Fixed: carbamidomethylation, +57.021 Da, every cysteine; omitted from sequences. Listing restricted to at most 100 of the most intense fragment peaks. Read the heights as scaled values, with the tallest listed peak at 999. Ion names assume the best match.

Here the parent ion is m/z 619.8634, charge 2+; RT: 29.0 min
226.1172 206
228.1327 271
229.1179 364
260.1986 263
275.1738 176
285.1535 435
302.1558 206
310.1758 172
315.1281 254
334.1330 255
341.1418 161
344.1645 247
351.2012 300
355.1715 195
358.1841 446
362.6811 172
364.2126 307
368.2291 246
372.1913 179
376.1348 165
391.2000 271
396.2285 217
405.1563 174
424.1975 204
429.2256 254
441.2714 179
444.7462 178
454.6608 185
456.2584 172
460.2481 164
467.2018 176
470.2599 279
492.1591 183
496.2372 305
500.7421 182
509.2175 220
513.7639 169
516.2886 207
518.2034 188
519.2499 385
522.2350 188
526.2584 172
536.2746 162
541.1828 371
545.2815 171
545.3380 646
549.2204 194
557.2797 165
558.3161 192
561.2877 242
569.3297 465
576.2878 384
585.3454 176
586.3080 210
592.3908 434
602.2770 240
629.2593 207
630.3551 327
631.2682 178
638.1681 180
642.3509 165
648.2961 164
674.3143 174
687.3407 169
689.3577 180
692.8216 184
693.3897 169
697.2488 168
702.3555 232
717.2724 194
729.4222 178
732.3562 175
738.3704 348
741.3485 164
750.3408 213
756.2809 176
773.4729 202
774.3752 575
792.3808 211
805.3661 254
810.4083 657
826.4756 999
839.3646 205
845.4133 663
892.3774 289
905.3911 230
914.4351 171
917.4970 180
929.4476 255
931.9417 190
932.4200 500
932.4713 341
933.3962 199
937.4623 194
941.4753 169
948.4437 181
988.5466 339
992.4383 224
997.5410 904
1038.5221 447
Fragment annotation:
ion	m/z
y6	630.3551
y7 +V	729.4222
y8 +P	826.4756
y10 +GN	997.5410
b4-NH3	396.2285
Top candidate: KLGNPVAGVIDR
Probability: 0.90
PTMs: none; Theoretical neutral mass: 1237.7143 Da; Precursor error: -1.6 ppm; Cleavages seen: 4 of 11; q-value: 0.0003; Precursor neutral mass: 1237.712 Da; Stretches of unproven order: K1-L2, G3-N4, A7-R12

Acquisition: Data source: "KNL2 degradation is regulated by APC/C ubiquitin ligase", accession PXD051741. Sample organism: Arabidopsis thaliana. The sample: extract: IgG bead affinity purification, in-gel tryptic digest. Protease: trypsin. The instrument was maXis.